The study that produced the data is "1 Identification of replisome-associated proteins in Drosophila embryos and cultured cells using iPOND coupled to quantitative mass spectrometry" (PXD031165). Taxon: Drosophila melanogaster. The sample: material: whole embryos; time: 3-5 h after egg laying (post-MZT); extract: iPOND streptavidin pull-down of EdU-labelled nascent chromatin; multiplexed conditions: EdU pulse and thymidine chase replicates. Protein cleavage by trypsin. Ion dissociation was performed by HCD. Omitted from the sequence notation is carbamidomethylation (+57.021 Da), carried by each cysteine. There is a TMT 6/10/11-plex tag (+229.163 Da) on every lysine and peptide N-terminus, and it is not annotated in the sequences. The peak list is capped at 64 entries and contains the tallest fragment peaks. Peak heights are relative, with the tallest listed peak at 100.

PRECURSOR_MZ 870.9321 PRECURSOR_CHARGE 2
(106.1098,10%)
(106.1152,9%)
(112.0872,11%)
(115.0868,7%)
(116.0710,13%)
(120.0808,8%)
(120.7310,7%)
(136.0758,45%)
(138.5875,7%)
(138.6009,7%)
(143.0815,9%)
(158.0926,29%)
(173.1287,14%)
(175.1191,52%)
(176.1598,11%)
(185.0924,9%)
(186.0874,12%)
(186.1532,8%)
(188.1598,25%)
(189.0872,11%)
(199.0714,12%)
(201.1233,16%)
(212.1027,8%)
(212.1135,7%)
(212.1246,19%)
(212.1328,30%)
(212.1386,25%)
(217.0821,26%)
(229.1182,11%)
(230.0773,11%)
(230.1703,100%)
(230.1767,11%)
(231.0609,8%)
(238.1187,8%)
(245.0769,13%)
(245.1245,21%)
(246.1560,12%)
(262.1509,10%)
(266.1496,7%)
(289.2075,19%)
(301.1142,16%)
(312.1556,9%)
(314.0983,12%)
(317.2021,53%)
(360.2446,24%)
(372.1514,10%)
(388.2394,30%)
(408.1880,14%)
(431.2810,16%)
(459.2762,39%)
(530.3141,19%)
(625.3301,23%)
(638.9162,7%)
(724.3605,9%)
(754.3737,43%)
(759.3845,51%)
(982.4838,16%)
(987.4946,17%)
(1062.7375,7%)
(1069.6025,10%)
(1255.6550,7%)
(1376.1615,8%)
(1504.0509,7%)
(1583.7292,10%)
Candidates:
- SAAAGGDIDESLYSR	99%
PTMs: only the fixed ones; Chemical formula: C70[13C]4H118N19[15N]O28; Calculated mass: 1739.8529 Da; Mass error: -1.9 ppm; Share of listed intensity explained: 70%; Backbone bonds with an ion: 9 of 14; Protein match: E1 ubiquitin-activating enzyme (Uba1, Q8T0L3); Position in protein: 188-202; Organism: Drosophila melanogaster; Precursor neutral mass: 1739.850 Da; Specificity: one end was not made by the enzyme; Order taken from the database: G5-D7, I8-D9, S11-Y13
Fragment ions:
y1 175.12
y2 262.15
y5 625.33
y6 754.37
y8 982.48
b1 317.20
b2 388.24
b3 459.28
b4 530.31
b7 759.38
b9 987.49
y1-NH3 158.09
y2-NH3 245.12
y3-NH3 408.19
a1 289.21
a2 360.24
a3 431.28
int(AA-CO) 115.09
int(AA) 143.08
int(SL-CO) 173.13
int(AGG) 186.09
int(ES-CO) 189.09
int(ES-H2O) 199.07
int(SL) 201.12
int(ES) 217.08
int(DI) 229.12
int(GGD) 230.08
int(DE) 245.08
int(AGGD) 301.11
immonium R-NH3 112.09
immonium Y 136.08
tag ion 230.17